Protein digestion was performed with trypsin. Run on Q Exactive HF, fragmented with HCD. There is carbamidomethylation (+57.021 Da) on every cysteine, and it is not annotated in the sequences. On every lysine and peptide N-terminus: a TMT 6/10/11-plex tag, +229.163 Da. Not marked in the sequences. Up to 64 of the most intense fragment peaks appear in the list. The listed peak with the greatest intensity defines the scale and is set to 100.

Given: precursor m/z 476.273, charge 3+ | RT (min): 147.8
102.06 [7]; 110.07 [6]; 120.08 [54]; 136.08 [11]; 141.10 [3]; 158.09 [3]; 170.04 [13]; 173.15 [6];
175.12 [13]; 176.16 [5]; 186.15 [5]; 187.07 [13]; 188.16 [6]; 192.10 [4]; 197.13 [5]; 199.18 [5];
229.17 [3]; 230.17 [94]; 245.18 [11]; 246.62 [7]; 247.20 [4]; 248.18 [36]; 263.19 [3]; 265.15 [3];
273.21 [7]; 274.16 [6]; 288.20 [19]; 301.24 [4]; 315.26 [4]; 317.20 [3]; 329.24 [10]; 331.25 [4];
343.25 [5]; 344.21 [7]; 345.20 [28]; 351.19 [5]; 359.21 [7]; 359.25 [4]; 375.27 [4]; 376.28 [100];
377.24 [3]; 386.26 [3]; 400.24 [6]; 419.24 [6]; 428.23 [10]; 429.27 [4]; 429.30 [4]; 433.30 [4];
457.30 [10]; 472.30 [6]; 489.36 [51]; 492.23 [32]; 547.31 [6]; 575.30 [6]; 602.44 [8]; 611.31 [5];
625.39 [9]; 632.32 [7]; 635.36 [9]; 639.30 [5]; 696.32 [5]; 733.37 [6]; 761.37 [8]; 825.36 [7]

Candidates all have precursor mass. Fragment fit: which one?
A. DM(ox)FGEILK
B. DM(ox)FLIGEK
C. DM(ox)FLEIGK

The peptide is DM(ox)FGEILK (A).

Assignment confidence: secure
Marked peaks:
- immonium E, 102.06
- immonium F, 120.08
- GE internal, 187.07
- whole tag, 230.17
- y2^2, 245.18
- a1, 317.20
- b1, 345.20
- y1-NH3, 359.25
- y1, 376.28
- b2-CH4SO, 428.23
- y2, 489.36
- b2, 492.23
- b3-CH4SO, 575.30
- y3, 602.44
- a3, 611.31
- b4-CH4SO, 632.32
- b3, 639.30
- b4, 696.32
- b5-CH4SO, 761.37
- b5, 825.36